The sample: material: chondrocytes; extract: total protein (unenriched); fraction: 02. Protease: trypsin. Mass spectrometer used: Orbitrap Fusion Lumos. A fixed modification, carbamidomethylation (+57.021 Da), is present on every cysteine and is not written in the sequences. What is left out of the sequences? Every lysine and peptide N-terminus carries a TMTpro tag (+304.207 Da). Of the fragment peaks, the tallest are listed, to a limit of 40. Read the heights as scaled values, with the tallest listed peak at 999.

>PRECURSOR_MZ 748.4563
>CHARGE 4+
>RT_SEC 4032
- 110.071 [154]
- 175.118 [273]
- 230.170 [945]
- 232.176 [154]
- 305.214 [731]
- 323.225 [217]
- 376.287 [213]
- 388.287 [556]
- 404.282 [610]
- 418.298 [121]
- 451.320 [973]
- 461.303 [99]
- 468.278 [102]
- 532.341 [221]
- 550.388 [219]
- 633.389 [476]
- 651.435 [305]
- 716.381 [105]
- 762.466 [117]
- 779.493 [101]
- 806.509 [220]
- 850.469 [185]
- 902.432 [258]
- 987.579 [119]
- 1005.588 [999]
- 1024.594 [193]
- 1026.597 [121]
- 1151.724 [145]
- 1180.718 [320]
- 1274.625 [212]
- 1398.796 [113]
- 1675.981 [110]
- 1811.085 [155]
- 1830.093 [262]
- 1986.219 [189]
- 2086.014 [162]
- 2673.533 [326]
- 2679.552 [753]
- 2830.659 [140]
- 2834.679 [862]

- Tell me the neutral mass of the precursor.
  2989.796 Da = 4 × (m/z − 1.00728).

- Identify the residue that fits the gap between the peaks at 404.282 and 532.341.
  Here the gap is 128.059, a match for glutamine (Q) with its residue mass of 128.059.

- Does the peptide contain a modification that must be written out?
  No, none to report.

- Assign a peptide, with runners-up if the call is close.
  VQTDKPIYKPEQTVK
Assignment confidence: 0.99
Could also be: n/a

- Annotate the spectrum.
  451.320 = y1; 550.388 = y2; 651.435 = y3; 779.493 = y4; 1005.588 = y6; 1811.085 = y10; 404.282 = b1; 532.341 = b2; 633.389 = b3; 1180.718 = b5; 1986.219 = b9; 762.466 = y4-NH3; 987.579 = y6-H2O; 376.287 = a1; 806.509 = KPIY internal; 305.214 = tag ion

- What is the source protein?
  Alpha-2-macroglobulin (A2M, Q7SIH1, Bos taurus), residues 131 to 145.

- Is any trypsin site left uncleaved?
  Zero missed sites.

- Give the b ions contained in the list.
  b1, b2, b3, b5 and b9.